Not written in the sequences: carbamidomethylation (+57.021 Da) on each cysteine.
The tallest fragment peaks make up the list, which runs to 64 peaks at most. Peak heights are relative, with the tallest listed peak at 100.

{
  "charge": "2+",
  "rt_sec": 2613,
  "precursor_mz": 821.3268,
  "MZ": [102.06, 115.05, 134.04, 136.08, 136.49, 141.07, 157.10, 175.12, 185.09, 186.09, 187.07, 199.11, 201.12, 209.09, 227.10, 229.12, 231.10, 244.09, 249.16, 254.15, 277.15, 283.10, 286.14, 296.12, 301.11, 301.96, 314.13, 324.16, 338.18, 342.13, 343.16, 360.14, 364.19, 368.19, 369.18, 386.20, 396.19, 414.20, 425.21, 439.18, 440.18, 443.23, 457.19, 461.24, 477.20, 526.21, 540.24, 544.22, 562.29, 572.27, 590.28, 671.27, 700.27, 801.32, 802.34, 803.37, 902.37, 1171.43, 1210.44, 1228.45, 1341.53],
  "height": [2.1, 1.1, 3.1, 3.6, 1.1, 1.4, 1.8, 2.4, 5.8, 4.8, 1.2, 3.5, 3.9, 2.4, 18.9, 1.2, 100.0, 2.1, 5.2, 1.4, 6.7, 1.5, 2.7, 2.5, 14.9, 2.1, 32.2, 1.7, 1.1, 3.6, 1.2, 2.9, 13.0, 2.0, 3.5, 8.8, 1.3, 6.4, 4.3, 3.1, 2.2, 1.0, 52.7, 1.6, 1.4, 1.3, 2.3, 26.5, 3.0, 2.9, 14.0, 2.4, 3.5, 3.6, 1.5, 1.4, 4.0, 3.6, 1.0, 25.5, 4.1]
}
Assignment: GGADLGN[Ammonia-loss]GDTTCDSYR - 70%; or none of these - 30%
Measured neutral mass: 1640.639 Da
Labelled peaks:
- y1, 175.12
- y2, 338.18
- y3, 425.21
- y4, 540.24
- y5, 700.27
- y6, 801.32
- y7, 902.37
- y10, 1171.43
- y11, 1228.45
- y12, 1341.53
- y12^2, 671.27
- b2, 115.05
- b3, 186.09
- b4, 301.11
- b5, 414.20
- y11-18, 1210.44
- b4-18, 283.10
- b5-18, 396.19
- a5, 386.20
- internal GAD, 244.09
- internal DLG, 286.14
- imm(Y), 136.08

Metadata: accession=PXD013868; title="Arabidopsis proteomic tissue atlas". This one is from Arabidopsis thaliana. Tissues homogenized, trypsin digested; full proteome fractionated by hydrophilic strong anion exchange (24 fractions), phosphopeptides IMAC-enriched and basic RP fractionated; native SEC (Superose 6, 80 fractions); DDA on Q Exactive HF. Sample conditions: strain: Columbia-0; genotype: wild type. Protease used: trypsin. The mass spectrometer used was Q Exactive HF, with HCD as the fragmentation method.